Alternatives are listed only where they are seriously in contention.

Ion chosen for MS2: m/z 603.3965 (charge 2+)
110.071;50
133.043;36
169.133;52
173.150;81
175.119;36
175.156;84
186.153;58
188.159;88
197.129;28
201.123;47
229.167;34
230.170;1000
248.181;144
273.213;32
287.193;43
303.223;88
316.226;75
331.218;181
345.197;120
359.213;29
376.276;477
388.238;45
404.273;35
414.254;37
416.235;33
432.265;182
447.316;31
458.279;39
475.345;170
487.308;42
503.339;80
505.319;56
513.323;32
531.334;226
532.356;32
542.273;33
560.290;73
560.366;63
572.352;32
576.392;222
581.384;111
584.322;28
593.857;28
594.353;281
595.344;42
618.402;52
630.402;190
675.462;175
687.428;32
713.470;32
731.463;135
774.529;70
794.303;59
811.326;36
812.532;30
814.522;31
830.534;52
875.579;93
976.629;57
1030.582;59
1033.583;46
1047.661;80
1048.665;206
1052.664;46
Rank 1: (+229.16)-TTVVTVK(+229.16)
Reliability: almost certain
Could also be: nothing close
PTMs: a TMT 6/10/11-plex tag on the N-terminus and a TMT 6/10/11-plex tag on K7
Theoretical neutral mass: 1204.7797 Da
Precursor mass error: -1.0 ppm
Explained intensity: 52%
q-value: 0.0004
Observed mass: 1204.778 Da
Fragment matches:
230.170: intact tag
303.223: a_1
331.218: b_1
376.276: y_1
404.273: a_2
414.254: b_2-H2O
432.265: b_2
475.345: y_2
503.339: a_3
513.323: b_3-H2O
531.334: b_3
576.392: y_3
630.402: b_4
675.462: y_4
774.529: y_5
875.579: y_6

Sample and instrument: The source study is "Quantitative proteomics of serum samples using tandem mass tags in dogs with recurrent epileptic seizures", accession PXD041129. The sample was obtained from Canis lupus. Peptides were generated by digestion with trypsin. Data acquired on Q Exactive.